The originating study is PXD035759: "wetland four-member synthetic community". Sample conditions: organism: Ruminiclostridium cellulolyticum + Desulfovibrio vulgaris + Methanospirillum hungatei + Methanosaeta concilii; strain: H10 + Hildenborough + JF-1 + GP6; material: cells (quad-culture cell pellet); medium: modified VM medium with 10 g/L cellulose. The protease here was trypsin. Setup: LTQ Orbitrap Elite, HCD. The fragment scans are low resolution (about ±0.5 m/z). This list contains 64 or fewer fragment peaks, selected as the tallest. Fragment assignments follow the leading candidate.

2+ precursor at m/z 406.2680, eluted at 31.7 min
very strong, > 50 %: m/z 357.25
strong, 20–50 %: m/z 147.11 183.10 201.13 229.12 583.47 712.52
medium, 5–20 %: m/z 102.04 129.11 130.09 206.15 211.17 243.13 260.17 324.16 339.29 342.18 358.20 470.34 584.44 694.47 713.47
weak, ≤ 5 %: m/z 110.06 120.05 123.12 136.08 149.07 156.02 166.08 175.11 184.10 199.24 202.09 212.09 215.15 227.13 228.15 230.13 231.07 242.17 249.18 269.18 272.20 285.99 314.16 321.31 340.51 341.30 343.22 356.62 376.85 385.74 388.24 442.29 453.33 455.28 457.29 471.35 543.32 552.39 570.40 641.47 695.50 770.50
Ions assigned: 357.25 y3; 201.13 a2; 229.12 b2; 583.47 y5; 712.52 y6; 147.11 y1; 211.17 b2-H2O; 358.20 y3 iso1; 470.34 y4; 129.11 y1-H2O; 713.47 y6 iso1; 584.44 y5 iso1; 694.47 y6-H2O; 260.17 y2; 243.13 y2-NH3; 324.16 b3-H2O; 342.18 b3; 339.29 y3-H2O; 471.35 y4 iso1
Peptide call: VELLPIK, very high, 99%
Modifications: none | Elemental formula: C39H70N8O10 | Theoretical neutral mass: 810.5215 Da | Backbone bonds with an ion: 6 of 6 | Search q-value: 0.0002 | Protein: Sporulation protein YtfJ (Ccel_0378, B8I5U6) | Residues the ladder does not order: none